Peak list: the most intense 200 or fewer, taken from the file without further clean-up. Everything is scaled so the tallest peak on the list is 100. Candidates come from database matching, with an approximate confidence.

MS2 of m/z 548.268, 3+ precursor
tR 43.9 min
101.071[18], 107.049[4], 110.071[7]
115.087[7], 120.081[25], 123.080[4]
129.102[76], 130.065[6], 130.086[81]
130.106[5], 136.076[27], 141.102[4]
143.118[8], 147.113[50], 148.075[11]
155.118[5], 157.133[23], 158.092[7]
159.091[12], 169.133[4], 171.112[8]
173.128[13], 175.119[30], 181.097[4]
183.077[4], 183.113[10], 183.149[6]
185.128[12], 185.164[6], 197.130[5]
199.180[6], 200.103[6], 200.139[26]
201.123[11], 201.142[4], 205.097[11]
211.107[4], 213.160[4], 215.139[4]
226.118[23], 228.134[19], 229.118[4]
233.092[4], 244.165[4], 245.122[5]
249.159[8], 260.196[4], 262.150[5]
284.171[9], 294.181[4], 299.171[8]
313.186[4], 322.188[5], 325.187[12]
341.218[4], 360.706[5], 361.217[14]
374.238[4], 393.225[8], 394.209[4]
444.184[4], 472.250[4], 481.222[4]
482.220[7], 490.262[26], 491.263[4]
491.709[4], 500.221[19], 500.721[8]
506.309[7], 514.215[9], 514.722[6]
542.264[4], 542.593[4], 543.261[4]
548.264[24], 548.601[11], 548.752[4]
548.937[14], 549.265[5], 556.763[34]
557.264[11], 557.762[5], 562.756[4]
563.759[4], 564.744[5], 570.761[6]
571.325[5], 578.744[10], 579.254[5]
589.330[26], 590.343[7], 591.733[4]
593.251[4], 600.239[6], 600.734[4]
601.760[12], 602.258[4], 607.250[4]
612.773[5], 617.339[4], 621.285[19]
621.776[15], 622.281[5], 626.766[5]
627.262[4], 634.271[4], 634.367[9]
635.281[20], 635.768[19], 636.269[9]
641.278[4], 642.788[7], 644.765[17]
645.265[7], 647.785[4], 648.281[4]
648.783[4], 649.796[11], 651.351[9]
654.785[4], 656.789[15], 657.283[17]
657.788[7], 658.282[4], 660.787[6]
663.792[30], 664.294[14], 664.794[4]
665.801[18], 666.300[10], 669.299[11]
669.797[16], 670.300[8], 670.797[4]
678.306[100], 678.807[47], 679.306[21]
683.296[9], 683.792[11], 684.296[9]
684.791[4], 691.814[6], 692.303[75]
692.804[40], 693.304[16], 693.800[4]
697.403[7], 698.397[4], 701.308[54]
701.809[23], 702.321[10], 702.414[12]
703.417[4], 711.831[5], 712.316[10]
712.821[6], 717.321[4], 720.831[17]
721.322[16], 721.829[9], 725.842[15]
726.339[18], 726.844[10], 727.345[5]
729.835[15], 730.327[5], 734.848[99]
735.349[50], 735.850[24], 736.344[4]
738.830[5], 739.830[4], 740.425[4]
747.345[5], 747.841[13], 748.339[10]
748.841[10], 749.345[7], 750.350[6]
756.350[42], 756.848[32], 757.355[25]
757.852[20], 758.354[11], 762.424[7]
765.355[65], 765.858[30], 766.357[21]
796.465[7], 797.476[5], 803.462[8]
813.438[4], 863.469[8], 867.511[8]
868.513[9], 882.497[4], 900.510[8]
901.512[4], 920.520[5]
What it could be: unidentified
Observed mass: 1641.782 Da

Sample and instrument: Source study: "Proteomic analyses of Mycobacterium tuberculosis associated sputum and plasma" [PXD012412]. The study covers Mycobacterium tuberculosis and Homo sapiens. The peptides result from digestion with trypsin. Spectra from Q Exactive, fragmentation method HCD.